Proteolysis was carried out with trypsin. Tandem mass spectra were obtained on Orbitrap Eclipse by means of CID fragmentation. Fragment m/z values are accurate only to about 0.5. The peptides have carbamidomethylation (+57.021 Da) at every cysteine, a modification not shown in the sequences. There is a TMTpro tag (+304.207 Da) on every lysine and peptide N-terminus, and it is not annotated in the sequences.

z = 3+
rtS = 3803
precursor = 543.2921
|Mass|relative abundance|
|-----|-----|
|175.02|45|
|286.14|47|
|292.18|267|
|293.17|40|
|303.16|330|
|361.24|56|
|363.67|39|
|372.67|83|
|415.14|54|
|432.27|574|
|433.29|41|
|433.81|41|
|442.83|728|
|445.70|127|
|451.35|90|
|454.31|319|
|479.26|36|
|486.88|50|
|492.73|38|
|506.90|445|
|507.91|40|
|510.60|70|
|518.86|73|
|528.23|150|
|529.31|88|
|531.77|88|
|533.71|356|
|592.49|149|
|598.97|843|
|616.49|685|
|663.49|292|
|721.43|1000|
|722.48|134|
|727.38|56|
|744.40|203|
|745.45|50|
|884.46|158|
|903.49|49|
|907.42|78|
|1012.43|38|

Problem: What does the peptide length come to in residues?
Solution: Its length is 11 residues.

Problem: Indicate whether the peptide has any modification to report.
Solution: No, none to report.

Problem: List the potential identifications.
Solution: SSLEYQALEQR
Estimated probability: 99%

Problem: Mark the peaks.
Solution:
ion	m/z
y1	175.02
y2-NH3	286.14
y2	303.16
b4(2+)	361.24
y6-H2O(2+)	363.67
y6(2+)	372.67
y3-NH3	415.14
y3	432.27
y3 isotope	433.29
b5-H2O(2+)	433.81
b5(2+)	442.83
y7-NH3(2+) or y7-H2O(2+)	445.70
a2	451.35
y7(2+)	454.31
b2	479.26
b6(2+)	506.90
y8(2+)	518.86
y4-NH3	528.23
b3	592.49
b8(2+)	598.97
y5	616.49
b9(2+)	663.49
b4	721.43
b4 isotope	722.48
y6	744.40
y6 isotope	745.45
b5	884.46
y7	907.42
b6	1012.43

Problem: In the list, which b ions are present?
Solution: b2, b3, b4, b5, b6, b8 and b9.

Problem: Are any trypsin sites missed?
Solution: No site was missed.

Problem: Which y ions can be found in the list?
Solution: y1, y2, y3, y5, y6, y7 and y8.